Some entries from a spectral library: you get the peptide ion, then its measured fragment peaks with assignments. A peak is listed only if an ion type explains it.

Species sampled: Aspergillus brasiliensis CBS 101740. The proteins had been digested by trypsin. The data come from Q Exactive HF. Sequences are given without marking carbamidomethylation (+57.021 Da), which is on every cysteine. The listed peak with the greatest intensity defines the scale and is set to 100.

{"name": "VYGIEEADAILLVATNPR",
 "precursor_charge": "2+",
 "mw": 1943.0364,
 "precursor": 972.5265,
 "x": [136.075, 143.118, 171.112, 175.119, 235.143, 263.139, 272.171, 320.159, 386.215, 487.262, 558.298, 657.373, 770.446, 883.535, 996.621, 1067.666, 1182.671, 1253.723, 1382.766, 1511.792],
 "ab": [34, 15, 17, 18, 36, 41, 29, 63, 20, 24, 73, 61, 62, 100, 60, 56, 62, 75, 52, 74],
 "ion": ["imm(Y)", "GI-CO internal", "GI internal", "y1", "a2", "b2", "y2", "b3", "y3", "y4", "y5", "y6", "y7", "y8", "y9", "y10", "y11", "y12", "y13", "y14"]}
Conf.: 99%

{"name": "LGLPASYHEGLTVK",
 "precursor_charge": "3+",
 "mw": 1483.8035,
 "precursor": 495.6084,
 "x": [110.071, 129.102, 130.086, 136.075, 141.102, 143.118, 147.112, 169.097, 171.112, 238.119, 246.180, 256.128, 347.227, 392.223, 401.211, 517.265, 517.340, 552.789, 556.248, 592.308, 601.314, 646.376, 783.433, 946.502, 1033.532, 1104.568, 1201.628],
 "ab": [44, 36, 31, 22, 45, 29, 47, 42, 38, 8, 10, 15, 11, 15, 16, 14, 14, 33, 10, 19, 100, 19, 37, 11, 41, 31, 9],
 "ion": ["imm(H)", "y1-H2O", "y1-NH3", "imm(Y)", "PA-CO internal", "a2", "y1", "PA internal", "b2", "PAS-H2O internal", "y2", "PAS internal", "y3", "y7++", "y11+++", "y9++", "y5", "y10++", "PASYH internal", "y11-H2O++", "y11++", "y6", "y7", "y8", "y9", "y10", "y11"]}
Conf.: 99%

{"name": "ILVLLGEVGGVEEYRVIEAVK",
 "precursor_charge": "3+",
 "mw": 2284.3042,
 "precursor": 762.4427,
 "x": [171.112, 185.164, 187.072, 199.180, 213.160, 227.176, 229.117, 246.181, 286.141, 300.155, 317.219, 326.244, 411.331, 413.239, 439.328, 446.261, 696.374, 724.898, 774.424, 838.935, 867.457, 923.998, 980.536, 1030.065, 1235.657, 1391.743, 1448.770, 1547.832],
 "ab": [7, 17, 8, 53, 31, 100, 7, 10, 10, 14, 15, 67, 7, 7, 23, 7, 7, 22, 20, 11, 71, 37, 21, 14, 9, 10, 31, 7],
 "ion": ["LG internal", "LV-CO internal", "GE internal", "a2", "LV internal", "b2", "EV internal", "y2", "GEV internal", "LGE internal", "y3", "b3", "a4", "LLGE internal", "b4", "y4", "y12++", "y13++", "y14++", "y15++", "y16++", "y17++", "y18++", "y19++", "y10", "y12", "y13", "y14"]}
Conf.: 99%